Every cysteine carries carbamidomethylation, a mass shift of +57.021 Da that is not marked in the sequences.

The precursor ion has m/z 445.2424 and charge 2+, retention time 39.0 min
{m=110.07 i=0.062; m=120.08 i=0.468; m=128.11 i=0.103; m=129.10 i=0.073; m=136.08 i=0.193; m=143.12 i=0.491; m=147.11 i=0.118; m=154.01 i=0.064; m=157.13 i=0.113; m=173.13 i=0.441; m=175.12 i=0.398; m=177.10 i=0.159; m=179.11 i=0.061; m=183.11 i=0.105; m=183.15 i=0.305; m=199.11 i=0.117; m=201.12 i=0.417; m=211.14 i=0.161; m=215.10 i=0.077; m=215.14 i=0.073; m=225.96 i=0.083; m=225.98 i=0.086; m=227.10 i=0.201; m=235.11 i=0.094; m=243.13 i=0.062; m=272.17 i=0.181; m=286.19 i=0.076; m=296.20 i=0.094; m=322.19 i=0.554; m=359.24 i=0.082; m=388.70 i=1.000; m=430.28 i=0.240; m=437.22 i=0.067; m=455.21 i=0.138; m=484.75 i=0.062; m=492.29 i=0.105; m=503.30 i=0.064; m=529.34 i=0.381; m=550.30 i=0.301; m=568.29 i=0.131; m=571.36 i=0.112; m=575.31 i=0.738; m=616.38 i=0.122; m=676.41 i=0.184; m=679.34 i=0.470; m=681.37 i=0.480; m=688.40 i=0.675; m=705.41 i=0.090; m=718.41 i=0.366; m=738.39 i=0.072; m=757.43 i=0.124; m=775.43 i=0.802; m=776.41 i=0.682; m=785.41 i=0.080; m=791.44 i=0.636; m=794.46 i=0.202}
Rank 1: IPEIDFR - 99%
PTMs: none
Theoretical neutral mass: 888.4705 Da
Mass error: -0.3 ppm
Matched intensity: 34%
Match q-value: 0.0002
Neutral mass: 888.470 Da
Residues whose order the peaks leave open: none
What each peak is: 120.08 -> imm F, 175.12 -> y1, 183.15 -> a2, 211.14 -> b2, 322.19 -> y2, 388.70 -> y6 2+, 437.22 -> y3, 455.21 -> internal PEID, 550.30 -> y4, 568.29 -> b5, 679.34 -> y5, 776.41 -> y6

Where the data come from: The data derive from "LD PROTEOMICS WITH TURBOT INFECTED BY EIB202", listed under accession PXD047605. Species of origin: Scophthalmus maximus. Experimental condition: material: liver lipid droplets; time: 48 hours post-injection; treatment: PBS injection (control). Digestion enzyme: trypsin. The fragmentation method was HCD, and the measurements were made on Q Exactive HF.